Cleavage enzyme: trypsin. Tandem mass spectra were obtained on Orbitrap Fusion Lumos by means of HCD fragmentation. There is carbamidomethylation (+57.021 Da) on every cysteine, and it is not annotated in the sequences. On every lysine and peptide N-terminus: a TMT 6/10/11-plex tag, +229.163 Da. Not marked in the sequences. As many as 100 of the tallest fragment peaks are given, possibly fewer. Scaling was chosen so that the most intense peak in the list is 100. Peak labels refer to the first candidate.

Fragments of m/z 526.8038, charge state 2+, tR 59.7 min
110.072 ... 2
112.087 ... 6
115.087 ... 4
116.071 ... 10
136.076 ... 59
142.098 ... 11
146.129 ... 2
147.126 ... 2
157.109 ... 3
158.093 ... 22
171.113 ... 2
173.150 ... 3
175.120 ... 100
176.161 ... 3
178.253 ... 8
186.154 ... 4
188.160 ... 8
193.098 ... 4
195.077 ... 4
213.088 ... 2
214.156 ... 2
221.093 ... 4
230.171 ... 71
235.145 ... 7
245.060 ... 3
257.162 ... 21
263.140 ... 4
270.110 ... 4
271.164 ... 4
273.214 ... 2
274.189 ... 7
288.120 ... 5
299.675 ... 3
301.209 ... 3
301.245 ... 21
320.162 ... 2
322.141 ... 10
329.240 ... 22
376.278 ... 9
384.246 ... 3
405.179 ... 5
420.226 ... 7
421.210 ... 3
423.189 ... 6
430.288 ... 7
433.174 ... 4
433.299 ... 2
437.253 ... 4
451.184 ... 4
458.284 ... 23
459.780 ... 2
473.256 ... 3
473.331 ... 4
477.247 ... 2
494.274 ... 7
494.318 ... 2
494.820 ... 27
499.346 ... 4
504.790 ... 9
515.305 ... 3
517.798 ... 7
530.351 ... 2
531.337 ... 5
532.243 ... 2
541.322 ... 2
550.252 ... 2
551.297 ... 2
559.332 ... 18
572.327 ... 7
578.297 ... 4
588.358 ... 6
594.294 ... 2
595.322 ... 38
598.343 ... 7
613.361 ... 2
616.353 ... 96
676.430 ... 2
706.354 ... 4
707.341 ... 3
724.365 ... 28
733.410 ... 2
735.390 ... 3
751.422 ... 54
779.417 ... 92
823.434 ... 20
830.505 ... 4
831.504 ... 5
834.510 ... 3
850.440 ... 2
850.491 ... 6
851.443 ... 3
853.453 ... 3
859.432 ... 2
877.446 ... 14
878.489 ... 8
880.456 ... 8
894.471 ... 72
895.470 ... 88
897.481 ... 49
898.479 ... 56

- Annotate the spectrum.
  y1 (175.120), y2 (274.189), y3 (437.253), y4 (494.274), y5 (595.322), y6 (724.365), b1 (329.240), b2 (458.284), b3 (559.332), b4 (616.353), b5 (779.417), b6 (878.489), y1-H2O (157.109), y1-NH3 (158.093), y2-NH3 (257.162), y3-NH3 (420.226), y4-NH3 (477.247), y5-NH3 (578.297), y6-H2O (706.354), y6-NH3 (707.341), b3-H2O (541.322), b4-H2O (598.343), a1 (301.245), a2 (430.288), a3 (531.337), a4 (588.358), a5 (751.422), a6 (850.491), precursor-H2O++ (517.798), internal GY-CO (193.098), internal GY (221.093), internal YV-CO (235.145), internal YV (263.140), internal ETG-H2O (270.110), internal ETG (288.120), internal GYV (320.162), internal TGY (322.141), internal TGYV (421.210), internal ETGY (451.184), immonium R-NH3 (112.087), immonium Y (136.076), intact tag (230.171)

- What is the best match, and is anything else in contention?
  VETGYVR - 0.99

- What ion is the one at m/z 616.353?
  The peak at m/z 616.353 is the ion b4, which here means the first 4 residues (VETG), charge 1+.

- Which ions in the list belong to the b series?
  b1, b2, b3, b4, b5 and b6.

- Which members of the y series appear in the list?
  y1, y2, y3, y4, y5 and y6.

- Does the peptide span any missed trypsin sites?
  No missed cleavages.